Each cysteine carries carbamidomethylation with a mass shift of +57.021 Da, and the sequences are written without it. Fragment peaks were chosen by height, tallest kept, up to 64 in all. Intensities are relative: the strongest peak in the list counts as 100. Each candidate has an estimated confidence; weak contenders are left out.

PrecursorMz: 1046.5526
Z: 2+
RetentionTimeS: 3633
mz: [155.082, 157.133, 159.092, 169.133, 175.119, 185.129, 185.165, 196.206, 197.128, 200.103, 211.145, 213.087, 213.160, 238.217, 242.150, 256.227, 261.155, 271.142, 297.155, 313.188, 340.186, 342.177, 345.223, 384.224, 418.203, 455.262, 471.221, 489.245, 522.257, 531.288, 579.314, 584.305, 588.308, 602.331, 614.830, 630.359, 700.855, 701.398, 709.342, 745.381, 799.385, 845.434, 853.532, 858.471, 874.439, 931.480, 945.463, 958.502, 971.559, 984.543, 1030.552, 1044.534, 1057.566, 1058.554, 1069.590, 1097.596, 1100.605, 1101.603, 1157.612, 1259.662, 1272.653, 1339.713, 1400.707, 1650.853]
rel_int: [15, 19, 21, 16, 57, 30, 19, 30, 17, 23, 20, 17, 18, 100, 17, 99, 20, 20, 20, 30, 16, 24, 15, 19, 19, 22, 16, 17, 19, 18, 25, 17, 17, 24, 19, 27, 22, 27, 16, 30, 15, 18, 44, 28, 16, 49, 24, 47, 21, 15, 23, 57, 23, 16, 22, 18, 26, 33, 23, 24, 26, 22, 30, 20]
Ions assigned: 185.129 [b2 +IA], 242.150 [b3 +G], 313.188 [b4 +A], 384.224 [b5 +A], 455.262 [b6 +A], 602.331 [b7 +F], 701.398 [b8 +V], 945.463 [b10 +DE], 1044.534 [b11 +V], 1157.612 [b12 +L], 1400.707 [b15 +ADG], 1030.552 [y10-H2O], 1259.662 [y12-NH3], 157.133 [a2], 200.103 [AGA internal], 271.142 [AGAA internal]
Peptide: IAGAAAFVDEVLADGVQALVY 0.99
PTMs: none; Monoisotopic mass: 2091.0888 Da; Precursor error: +0.9 ppm; Explained intensity: 25%; Protein: Uncharacterized protein (FRAAL0946, Q0RS53); Protein positions: 100-120; Measured neutral mass: 2091.091 Da; Order taken from the database: I1-A2, D9-E10, A13-G15, V16-Y21

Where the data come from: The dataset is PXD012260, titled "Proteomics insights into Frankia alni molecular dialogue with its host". The sample originates from Frankia alni ACN14a. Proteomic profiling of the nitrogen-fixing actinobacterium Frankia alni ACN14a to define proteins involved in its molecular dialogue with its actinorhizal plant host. Sample conditions: strain: ACN14a. The digestion used trypsin. Recorded on Q Exactive.